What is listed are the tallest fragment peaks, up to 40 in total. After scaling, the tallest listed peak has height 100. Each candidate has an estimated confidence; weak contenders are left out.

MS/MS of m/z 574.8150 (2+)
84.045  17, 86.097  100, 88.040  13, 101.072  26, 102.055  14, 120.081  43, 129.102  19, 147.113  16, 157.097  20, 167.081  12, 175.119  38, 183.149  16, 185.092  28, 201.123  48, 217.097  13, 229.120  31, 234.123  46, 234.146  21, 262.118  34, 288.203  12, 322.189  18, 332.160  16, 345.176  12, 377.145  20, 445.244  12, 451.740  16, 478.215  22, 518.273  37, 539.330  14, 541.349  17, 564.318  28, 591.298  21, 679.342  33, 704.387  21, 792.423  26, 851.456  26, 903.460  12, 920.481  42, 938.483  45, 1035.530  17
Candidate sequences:
1) IPSFLIDESK [very high]
Chemical formula: C53H85N11O17; Calculated mass: 1147.6125 Da; Cleavages seen: 8 of 9; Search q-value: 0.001; Protein match: Beta-galactosidase (bgal-1, Q27526); Protein's organism: Caenorhabditis elegans; Precursor neutral mass: 1147.615 Da; Order not shown by the fragments: D7-E8
Annotation:
84.045  17 = immonium E-H2O, 86.097  100 = immonium L/I, 88.040  13 = immonium D, 101.072  26 = ?, 102.055  14 = immonium E, 120.081  43 = immonium F, 129.102  19 = y1-H2O, 147.113  16 = y1, 157.097  20 = PS-CO internal, 167.081  12 = PS-H2O internal, 175.119  38 = ?, 183.149  16 = a2, 185.092  28 = PS internal, 201.123  48 = ID-CO internal, 217.097  13 = ?, 229.120  31 = ID internal, 234.123  46 = ?, 234.146  21 = y2, 262.118  34 = ?, 288.203  12 = ?, 322.189  18 = ?, 332.160  16 = PSF internal, 345.176  12 = y3-H2O, 377.145  20 = ?, 445.244  12 = b4, 451.740  16 = ?, 478.215  22 = y4, 518.273  37 = y9 2+, 539.330  14 = ?, 541.349  17 = ?, 564.318  28 = ?, 591.298  21 = y5, 679.342  33 = ?, 704.387  21 = y6, 792.423  26 = ?, 851.456  26 = y7, 903.460  12 = ?, 920.481  42 = y8-H2O, 938.483  45 = y8, 1035.530  17 = y9

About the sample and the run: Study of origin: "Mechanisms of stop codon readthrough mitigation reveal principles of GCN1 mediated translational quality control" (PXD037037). Organisms in this study: Caenorhabditis elegans and Homo sapiens. The digestion used trypsin. Measured on Q Exactive HF (HCD).